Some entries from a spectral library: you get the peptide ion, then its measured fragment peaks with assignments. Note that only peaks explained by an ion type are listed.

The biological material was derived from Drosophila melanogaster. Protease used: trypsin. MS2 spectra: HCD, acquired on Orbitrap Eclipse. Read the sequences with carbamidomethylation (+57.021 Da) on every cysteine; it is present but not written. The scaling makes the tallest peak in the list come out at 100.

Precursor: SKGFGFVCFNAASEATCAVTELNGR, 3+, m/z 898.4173
[173.128,9] internal VT-28, [175.119,10] y1, [183.113,5] internal VT-18, [201.123,6] internal VT, [216.134,6] b2, [217.082,9] internal SE, [228.134,8] internal LN, [232.075,7] internal CA,
[232.140,8] y2, [288.119,8] internal ASE, [331.142,5] internal CAV, [333.122,7] internal ATC, [346.182,16] y3, [422.149,8] internal CFN, [459.267,25] y4, [493.186,9] internal CFNA,
[588.309,28] y5, [608.283,10] b11^2+, [624.313,9] b6, [689.356,100] y6, [723.382,19] b7, [788.424,69] y7, [837.883,7] b16^2+, [859.461,64] y8,
[883.413,10] b8, [1019.490,68] y9, [1030.475,6] b9, [1120.538,75] y10, [1144.523,5] b10, [1173.564,6] y11-18, [1174.561,6] y11-18 13C, [1191.575,33] y11,
[1215.561,11] b11, [1286.596,15] b12, [1302.608,5] y12-18, [1320.619,14] y12, [1373.628,7] b13, [1389.639,11] y13-18, [1407.650,29] y13, [1478.685,11] y14,
[1502.668,9] b14, [1573.709,8] b15
Confidence in the match: confident

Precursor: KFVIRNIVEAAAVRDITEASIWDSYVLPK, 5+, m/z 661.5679
[159.092,92] immonium W, [226.155,9] y2-18, [244.165,75] y2, [251.102,7] internal SY, [302.114,12] internal WD, [348.119,6] internal DSY-18, [350.170,10] internal SYV, [357.250,23] y3,
[366.130,8] internal DSY, [436.280,7] b7^2+, [456.318,14] y4, [465.198,18] internal DSYV, [485.813,11] b8^2+, [495.750,38] y8-17^2+, [504.263,11] y8^2+, [550.334,12] b9^2+,
[585.853,15] b10^2+, [599.355,9] b16^3+, [619.381,16] y5, [621.370,16] b11^2+, [633.038,13] b17^3+, [656.889,10] b12^2+, [676.052,31] b18^3+, [676.387,44] b18^3+ 13C,
[699.732,22] b19^3+, [706.413,50] y6, [728.742,10] b20^3+, [821.439,86] y7, [841.987,10] b15^2+, [898.528,18] b16^2+, [940.046,10] b17-18^2+, [940.546,12] b17-17^2+,
[949.053,22] b17^2+, [949.550,32] b17^2+ 13C, [1007.517,84] y8, [1013.573,55] b18^2+, [1049.092,44] b19^2+, [1083.603,100] b20-18^2+, [1092.607,60] b20^2+, [1149.150,18] b21^2+
Confidence in the match: confident